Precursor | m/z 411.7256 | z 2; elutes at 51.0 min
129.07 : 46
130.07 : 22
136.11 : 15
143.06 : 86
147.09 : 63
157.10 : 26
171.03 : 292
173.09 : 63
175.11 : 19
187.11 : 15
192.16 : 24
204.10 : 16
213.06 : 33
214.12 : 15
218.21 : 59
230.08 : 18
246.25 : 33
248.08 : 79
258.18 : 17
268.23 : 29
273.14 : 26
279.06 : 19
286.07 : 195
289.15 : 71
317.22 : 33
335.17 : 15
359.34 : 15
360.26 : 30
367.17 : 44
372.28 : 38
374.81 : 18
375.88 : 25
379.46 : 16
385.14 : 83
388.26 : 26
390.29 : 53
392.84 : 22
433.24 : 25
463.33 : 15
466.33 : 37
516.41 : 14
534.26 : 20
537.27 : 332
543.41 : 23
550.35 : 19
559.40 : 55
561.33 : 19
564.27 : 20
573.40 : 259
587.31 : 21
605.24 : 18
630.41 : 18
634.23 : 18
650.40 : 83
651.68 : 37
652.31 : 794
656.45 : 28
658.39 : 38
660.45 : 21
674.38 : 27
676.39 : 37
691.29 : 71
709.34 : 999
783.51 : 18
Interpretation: LGDFTAAK
Chance of being right: 99%
Other contenders: -
Modifications: none
Elemental formula: C37H59N9O12
Calculated monoisotopic mass: 821.4283 Da
Precursor mass error: +10.1 ppm
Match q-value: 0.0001
Peak annotations: 709.34 -> y7; 652.31 -> y6; 537.27 -> y5; 171.03 -> b2; 286.07 -> b3; 143.06 -> a2; 691.29 -> y7-H2O; 289.15 -> y3; 147.09 -> y1; 218.21 -> y2; 390.29 -> y4; 129.07 -> y1-H2O; 658.39 -> b7-H2O; 372.28 -> y4-H2O; 676.39 -> b7; 268.23 -> b3-H2O; 433.24 -> b4; 587.31 -> b6-H2O; 534.26 -> b5

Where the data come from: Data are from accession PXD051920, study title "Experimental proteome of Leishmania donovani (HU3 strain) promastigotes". Sampled organism(s): Leishmania donovani. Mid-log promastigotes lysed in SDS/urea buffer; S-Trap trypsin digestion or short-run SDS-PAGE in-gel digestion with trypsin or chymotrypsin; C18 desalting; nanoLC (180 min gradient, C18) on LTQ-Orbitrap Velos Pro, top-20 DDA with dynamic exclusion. Sample conditions: strain: HU3; material: promastigote cells; time: mid-logarithmic growth phase; medium: RPMI with 10% fetal bovine serum and hemin. Protease: trypsin. Spectra were acquired on LTQ Orbitrap Velos. Fragment masses are of low resolution, good to about 0.5 m/z.